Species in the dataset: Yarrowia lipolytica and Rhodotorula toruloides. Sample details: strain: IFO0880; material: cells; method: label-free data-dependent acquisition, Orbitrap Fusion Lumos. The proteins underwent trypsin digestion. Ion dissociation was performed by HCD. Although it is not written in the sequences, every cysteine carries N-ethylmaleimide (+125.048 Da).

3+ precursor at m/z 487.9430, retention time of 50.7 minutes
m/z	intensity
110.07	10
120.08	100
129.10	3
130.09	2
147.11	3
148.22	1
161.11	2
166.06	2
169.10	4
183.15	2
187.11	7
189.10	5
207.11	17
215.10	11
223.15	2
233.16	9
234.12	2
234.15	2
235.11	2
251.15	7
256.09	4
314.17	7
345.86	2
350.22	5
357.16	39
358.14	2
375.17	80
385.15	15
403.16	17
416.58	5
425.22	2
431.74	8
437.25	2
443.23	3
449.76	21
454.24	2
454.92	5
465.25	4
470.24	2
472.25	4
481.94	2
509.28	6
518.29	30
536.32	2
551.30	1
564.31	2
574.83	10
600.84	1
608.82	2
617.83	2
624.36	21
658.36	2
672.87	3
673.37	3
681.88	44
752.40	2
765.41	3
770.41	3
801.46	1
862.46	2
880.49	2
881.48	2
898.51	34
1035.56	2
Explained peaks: 147.11 (y1 +K), 234.15 (y2 +S), 801.46 (y7), 898.51 (y8 +P), 449.76 (y8++), 1035.56 (y9 +H), 518.29 (y9++), 574.83 (y10++ +L), 624.36 (y11++ +V), 416.58 (y11+++), 681.88 (y12++ +D), 454.92 (y12+++), 215.10 (b2 +VD), 314.17 (b3 +V), 564.31 (b5 +LH), 658.36 (b12++), 129.10 (y1-H2O), 130.09 (y1-NH3), 880.49 (y8-H2O), 881.48 (y8-NH3), 509.28 (y9-H2O++), 672.87 (y12-H2O++), 673.37 (y12-NH3++), 187.11 (a2), 536.32 (a5), 481.94 (parent-H2O+++), 350.22 (VLH internal), 465.25 (DVLH internal), 110.07 (imm. H)
Interpretation: VDVLHPTRPNVSK (firm)
Formula: C64H108N20O19
Error: -1.9 ppm
Matched intensity: 41%
Bonds covered: 8 of 12
Measured neutral mass: 1460.807 Da
Termini: one end was not made by the enzyme
Residues the ladder does not order: T7-V11